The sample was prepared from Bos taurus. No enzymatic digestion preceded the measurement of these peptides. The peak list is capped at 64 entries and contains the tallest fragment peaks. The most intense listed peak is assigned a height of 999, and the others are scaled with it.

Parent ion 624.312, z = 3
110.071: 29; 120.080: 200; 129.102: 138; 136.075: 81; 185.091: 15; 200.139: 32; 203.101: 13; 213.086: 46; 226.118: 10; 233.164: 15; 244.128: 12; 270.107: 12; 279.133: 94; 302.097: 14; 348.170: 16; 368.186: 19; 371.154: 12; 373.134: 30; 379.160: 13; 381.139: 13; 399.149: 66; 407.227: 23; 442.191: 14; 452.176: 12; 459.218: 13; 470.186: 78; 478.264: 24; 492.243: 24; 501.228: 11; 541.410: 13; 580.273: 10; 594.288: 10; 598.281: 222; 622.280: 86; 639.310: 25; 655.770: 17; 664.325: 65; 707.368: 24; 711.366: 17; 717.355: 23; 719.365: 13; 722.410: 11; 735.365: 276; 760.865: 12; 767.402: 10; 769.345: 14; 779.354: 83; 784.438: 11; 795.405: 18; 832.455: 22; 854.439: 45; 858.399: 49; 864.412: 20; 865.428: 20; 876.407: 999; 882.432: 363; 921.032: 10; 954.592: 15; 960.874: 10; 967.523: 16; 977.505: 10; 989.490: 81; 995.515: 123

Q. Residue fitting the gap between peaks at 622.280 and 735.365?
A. The residue mass of leucine or isoleucine (L/I) is 113.084, which matches the gap of 113.085.

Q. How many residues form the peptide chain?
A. Length: 17 residues.

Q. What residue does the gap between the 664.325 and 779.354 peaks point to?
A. A gap of 115.029 fits aspartate (D), residue mass 115.027.

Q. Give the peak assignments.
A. y2 279.133, y3 407.227, y4 478.264, y6 664.325, y7 779.354, y8 876.407, y9 989.490, b2 244.128, b5 459.218, b6 622.280, b7 735.365, b7++ 368.186, b8 882.432, b9 995.515, y8-H2O 858.399, b2-H2O 226.118, b4-NH3 371.154, b5-NH3 442.191, b7-H2O 717.355, b9-H2O 977.505, a6 594.288, a7 707.368, a8 854.439, a9 967.523, int PD-CO 185.091, int AK 200.139, int PD 213.086, int PDG 270.107, int DGE 302.097, int DGEA 373.134, int SGAY 379.160, int PDGE 399.149, int PDGEA 470.186, int PDGEAK 598.281, immonium F 120.080, immonium Y 136.075

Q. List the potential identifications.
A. DKSGAYLFLPDGEAKPY
P(correct): 98%